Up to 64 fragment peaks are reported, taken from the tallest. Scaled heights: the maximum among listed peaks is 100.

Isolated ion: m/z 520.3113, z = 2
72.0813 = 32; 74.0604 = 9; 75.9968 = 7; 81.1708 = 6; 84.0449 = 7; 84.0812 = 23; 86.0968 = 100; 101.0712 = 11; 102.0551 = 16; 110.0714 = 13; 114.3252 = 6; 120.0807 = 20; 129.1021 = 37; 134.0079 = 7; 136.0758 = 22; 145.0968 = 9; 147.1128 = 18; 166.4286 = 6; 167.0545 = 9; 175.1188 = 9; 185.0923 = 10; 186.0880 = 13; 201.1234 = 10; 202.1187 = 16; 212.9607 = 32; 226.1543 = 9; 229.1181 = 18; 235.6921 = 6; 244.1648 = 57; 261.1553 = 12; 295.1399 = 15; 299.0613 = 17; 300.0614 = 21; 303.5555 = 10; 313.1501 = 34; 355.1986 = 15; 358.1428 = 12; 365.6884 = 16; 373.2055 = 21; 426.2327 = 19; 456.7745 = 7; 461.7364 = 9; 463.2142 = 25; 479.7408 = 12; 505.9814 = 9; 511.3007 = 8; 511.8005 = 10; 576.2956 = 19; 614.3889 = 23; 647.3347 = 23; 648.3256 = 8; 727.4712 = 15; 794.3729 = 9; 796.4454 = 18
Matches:
1. (fo)-VGQILKEPK | probable, 90%
Backbone bonds with an ion: 7 of 8
Annotated peaks:
- 72.0813: V immonium
- 84.0449: E-18 immonium
- 84.0812: K-17 immonium
- 86.0968: L/I immonium
- 101.0712: Q immonium
- 102.0551: E immonium
- 129.1021: y1-18
- 147.1128: y1
- 185.0923: b2
- 186.0880: int(GQ)
- 226.1543: y2-18
- 244.1648: y2
- 295.1399: b3-18
- 313.1501: b3
- 355.1986: y3-18
- 373.2055: y3
- 426.2327: b4
- 456.7745: y8^2
- 511.3007: precursor-18^2
- 511.8005: precursor-17^2
- 614.3889: y5
- 727.4712: y6
- 796.4454: b7

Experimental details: Organism of origin: Bos taurus. Recorded for this sample: strain: German Holstein; material: kidney cortex and medulla; medium: total mixed ration, 15% crude protein. The protease here was trypsin. These spectra were measured on Q Exactive HF.